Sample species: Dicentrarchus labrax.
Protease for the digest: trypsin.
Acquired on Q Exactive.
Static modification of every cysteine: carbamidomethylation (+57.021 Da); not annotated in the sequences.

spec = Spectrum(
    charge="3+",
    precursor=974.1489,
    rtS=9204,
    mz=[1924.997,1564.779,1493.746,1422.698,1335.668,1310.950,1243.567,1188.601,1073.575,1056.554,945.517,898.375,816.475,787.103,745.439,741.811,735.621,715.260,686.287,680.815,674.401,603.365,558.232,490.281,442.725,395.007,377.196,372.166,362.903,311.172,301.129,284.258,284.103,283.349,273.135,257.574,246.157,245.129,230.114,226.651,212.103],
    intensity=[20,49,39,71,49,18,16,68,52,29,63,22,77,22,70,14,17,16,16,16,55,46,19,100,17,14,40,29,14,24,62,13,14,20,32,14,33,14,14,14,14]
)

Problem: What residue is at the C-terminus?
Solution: Arginine, written R.

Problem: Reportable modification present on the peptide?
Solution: Modifications to report: none.

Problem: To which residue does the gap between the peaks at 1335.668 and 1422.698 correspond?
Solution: Gap 87.030: serine (S), residue mass 87.032.

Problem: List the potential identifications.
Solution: {"NWADAQTQIQSIAASFDQEAAAILMAR": "99%"}

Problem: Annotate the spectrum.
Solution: {"246.157": "y2", "377.196": "y3", "490.281": "y4", "603.365": "y5", "674.401": "y6", "745.439": "y7", "816.475": "y8", "945.517": "y9", "1073.575": "y10", "1188.601": "y11", "1335.668": "y12", "1422.698": "y13", "1493.746": "y14", "1564.779": "y15", "301.129": "b2", "372.166": "b3", "558.232": "b5", "686.287": "b6", "1243.567": "b11", "1056.554": "y10-NH3", "284.103": "b2-NH3", "898.375": "b8-NH3", "273.135": "a2", "212.103": "QT-H2O internal", "230.114": "QT internal", "245.129": "LM internal"}

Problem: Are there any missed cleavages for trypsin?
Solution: No, none.

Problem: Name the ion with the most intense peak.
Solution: For m/z 490.281, the assignment is y4: the last 4 residues (LMAR), charge 1+.